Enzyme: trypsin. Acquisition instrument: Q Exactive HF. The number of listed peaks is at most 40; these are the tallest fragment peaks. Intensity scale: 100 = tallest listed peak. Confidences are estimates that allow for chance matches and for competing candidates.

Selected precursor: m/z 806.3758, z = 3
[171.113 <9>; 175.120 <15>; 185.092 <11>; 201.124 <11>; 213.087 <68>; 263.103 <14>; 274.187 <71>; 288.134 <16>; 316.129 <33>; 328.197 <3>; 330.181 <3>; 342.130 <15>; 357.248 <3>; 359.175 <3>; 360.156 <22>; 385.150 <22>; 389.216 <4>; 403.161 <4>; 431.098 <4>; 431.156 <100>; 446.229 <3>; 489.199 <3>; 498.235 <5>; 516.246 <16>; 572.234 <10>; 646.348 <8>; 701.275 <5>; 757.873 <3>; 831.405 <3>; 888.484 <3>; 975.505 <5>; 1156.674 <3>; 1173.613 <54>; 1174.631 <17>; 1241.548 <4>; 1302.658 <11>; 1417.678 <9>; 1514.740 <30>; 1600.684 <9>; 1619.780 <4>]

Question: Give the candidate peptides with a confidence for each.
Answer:
- [-17.0265]-QGFDIPDFPDEPTSLEEKDVR (99%)

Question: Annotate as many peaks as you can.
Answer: 175.120 y1; 185.092 int(PD-CO); 201.124 int(SL); 213.087 int(PD); 263.103 int(FD); 274.187 y2; 288.134 a3; 316.129 b3; 342.130 int(PDE); 360.156 int(PDF); 389.216 y3; 403.161 a4; 431.156 b4; 489.199 int(FPDE); 572.234 int(PDFPD); 646.348 y5; 701.275 int(PDFPDE); 757.873 y13²⁺; 831.405 y14²⁺; 888.484 y7; 975.505 y8; 1173.613 y10; 1302.658 y11; 1417.678 y12; 1514.740 y13

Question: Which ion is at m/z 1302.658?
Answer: Ion: y11. m/z: 1302.658. Corresponds to the last 11 residues (EPTSLEEKDVR), charge 1+.

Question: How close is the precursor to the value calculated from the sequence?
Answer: Error -0.6 ppm vs. calculated m/z 806.3763.